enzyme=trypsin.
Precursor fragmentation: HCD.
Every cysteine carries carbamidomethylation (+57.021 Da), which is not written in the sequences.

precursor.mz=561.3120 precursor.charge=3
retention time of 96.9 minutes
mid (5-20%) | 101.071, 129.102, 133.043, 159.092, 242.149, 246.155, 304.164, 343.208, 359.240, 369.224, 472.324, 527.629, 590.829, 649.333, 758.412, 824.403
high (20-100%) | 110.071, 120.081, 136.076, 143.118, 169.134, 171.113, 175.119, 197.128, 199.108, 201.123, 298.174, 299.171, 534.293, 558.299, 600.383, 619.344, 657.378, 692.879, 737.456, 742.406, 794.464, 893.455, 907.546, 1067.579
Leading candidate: TPVFGICLGHQLIAR - 0.55 or TPVFGICLGHQLLAR - 0.45
Precursor neutral mass: 1680.914 Da
Peak identities (top candidate): 175.119 -> y1 | 246.155 -> y2 | 359.240 -> y3 | 472.324 -> y4 | 600.383 -> y5 | 369.224 -> y6++ | 794.464 -> y7 | 907.546 -> y8 | 1067.579 -> y9 | 534.293 -> y9++ | 590.829 -> y10++ | 619.344 -> y11++ | 692.879 -> y12++ | 527.629 -> y14+++ | 199.108 -> b2 | 298.174 -> b3 | 171.113 -> a2 | 169.134 -> internal PV-CO | 197.128 -> internal PV | 242.149 -> internal QL | 304.164 -> internal VFG | 101.071 -> imm. Q | 110.071 -> imm. H | 120.081 -> imm. F | 133.043 -> imm. C(cam)